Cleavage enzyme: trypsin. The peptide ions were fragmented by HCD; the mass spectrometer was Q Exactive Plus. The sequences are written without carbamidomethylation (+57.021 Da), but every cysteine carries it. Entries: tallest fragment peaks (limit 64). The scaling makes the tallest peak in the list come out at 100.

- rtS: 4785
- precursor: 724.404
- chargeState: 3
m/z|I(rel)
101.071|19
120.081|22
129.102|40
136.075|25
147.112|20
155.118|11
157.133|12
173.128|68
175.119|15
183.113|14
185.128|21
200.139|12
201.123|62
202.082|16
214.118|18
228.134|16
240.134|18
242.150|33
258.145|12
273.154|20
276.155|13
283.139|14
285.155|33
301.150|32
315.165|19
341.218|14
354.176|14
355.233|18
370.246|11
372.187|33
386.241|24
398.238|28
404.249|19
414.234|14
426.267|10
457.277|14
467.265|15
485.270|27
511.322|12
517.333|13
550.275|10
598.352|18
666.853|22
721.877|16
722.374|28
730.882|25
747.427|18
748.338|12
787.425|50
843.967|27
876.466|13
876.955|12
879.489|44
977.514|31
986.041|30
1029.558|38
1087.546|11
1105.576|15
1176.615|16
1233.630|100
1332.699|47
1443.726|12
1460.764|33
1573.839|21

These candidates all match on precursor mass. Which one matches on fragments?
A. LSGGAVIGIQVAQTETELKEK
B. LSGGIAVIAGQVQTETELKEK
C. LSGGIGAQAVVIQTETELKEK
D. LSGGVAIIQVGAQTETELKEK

D (LSGGVAIIQVGAQTETELKEK). Matched b and y ions: 19 for A, 20 for B, 15 for C and 26 for D.

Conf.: very strong, 99%
Peaks accounted for: imm(Q) at 101.071; y1-H2O at 129.102; y1 at 147.112; int(AI-CO) at 157.133; a2 at 173.128; b2-H2O at 183.113; int(AI) at 185.128; int(QV-CO) at 200.139; b2 at 201.123; int(SGG) at 202.082; int(GGV) at 214.118; int(QV) at 228.134; b3-H2O at 240.134; int(IQ) at 242.150; b3 at 258.145; y2 at 276.155; int(AQT-H2O) at 283.139; int(QVG) at 285.155; int(AQT) at 301.150; b4 at 315.165; int(IQV) at 341.218; int(IIQ) at 355.233; y3-H2O at 386.241; int(IQVG) at 398.238; y3 at 404.249; b5 at 414.234; int(AIIQ) at 426.267; a6 at 457.277; b6-H2O at 467.265; b6 at 485.270; y4 at 517.333; b7 at 598.352; y12^2 at 666.853; y13-H2O^2 at 721.877; y13-NH3^2 at 722.374; y13^2 at 730.882; y6 at 747.427; y14^2 at 787.425; y15^2 at 843.967; y7 at 876.466; y16^2 at 879.489; y8 at 977.514; y19^2 at 986.041; y20^2 at 1029.558; y9 at 1105.576; y10 at 1176.615; y11 at 1233.630; y12 at 1332.699; y13-NH3 at 1443.726; y13 at 1460.764; y14 at 1573.839